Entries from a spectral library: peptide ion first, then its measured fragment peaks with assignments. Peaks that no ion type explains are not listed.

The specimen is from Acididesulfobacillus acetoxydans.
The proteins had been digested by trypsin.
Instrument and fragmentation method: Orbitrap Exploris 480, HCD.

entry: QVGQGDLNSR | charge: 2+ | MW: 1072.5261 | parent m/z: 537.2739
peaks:
Masse 175.12, Int. 31 <y1>
Masse 186.09, Int. 14 <int(GQ)>
Masse 200.14, Int. 49 <a2>
Masse 210.13, Int. 9 <b2-H2O>
Masse 211.11, Int. 8 <b2-NH3>
Masse 228.14, Int. 12 <b2>
Masse 285.16, Int. 18 <b3>
Masse 395.20, Int. 9 <y7 2+>
Masse 489.28, Int. 33 <y4>
Masse 528.27, Int. 82 <precursor-H2O 2+>
Masse 661.33, Int. 66 <y6>
Masse 846.41, Int. 100 <y8>
Confidence: 99%